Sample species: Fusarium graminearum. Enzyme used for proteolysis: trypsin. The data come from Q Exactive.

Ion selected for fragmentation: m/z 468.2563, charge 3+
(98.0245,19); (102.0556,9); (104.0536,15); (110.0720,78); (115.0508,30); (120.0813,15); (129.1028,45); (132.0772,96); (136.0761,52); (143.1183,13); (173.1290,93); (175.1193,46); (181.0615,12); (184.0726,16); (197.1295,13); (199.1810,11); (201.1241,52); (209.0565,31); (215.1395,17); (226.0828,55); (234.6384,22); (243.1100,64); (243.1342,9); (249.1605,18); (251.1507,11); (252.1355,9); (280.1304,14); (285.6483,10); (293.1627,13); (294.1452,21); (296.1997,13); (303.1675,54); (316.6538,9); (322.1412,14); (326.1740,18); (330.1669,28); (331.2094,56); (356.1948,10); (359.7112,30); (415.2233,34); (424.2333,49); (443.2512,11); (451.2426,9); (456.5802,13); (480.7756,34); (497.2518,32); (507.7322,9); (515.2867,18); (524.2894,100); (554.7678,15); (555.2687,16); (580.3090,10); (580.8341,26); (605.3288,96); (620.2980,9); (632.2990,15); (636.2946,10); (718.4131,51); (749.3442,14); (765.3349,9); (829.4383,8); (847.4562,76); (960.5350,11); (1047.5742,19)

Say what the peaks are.
y1	175.1193
y3	331.2094
y4++	234.6384
y5	605.3288
y5++	303.1675
y6	718.4131
y6++	359.7112
y7	847.4562
y7++	424.2333
y8	960.5350
y8++	480.7756
y9	1047.5742
y9++	524.2894
y10++	580.8341
b2	243.1100
b3	356.1948
y4-NH3	451.2426
y7-H2O	829.4383
y7-H2O++	415.2233
y9-H2O++	515.2867
b2-NH3	226.0828
internal IS-CO	173.1290
internal IS	201.1241
internal IE-CO	215.1395
internal IE	243.1342
internal IH	251.1507
internal SIE	330.1669
internal ISIE	443.2512
Imm-E	102.0556
Imm-H	110.0720

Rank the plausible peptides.
NQISIEIHHGVR
Match probability: 99%

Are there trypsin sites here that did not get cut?
No missed sites.